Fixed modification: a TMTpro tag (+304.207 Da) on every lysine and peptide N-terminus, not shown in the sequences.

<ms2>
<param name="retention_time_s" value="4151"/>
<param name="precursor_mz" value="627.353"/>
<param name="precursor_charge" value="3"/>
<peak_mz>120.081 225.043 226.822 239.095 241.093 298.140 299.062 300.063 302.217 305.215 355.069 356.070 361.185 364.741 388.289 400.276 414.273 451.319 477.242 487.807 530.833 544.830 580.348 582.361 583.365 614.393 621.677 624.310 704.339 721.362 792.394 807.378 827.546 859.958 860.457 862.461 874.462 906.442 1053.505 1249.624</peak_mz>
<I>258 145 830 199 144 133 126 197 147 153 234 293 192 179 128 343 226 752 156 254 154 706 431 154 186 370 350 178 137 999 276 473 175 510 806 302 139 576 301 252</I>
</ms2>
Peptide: RGIPVFNAPFSNTR
Certainty: very strong, 99%
PTMs: only the fixed ones | Formula: C79[13C]7H135N23[15N]2O22 | Calculated monoisotopic mass: 1879.0389 Da | Bond coverage: 8 of 13 | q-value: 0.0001 | Order taken from the database: R1-I3, S11-R14
Ion assignments: 120.081 (imm. F); 305.215 (intact tag); 361.185 (y6 2+); 364.741 (b4 2+); 414.273 (b5 2+); 477.242 (y4); 487.807 (b6 2+); 544.830 (b7 2+); 580.348 (b8 2+); 614.393 (b3-NH3); 621.677 (precursor-NH3 3+); 624.310 (y5); 704.339 (y6-NH3); 721.362 (y6); 792.394 (y7); 827.546 (b5); 906.442 (y8); 1053.505 (y9); 1249.624 (y11)

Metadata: Enzyme used for proteolysis: trypsin. Instrument: Orbitrap Fusion Lumos.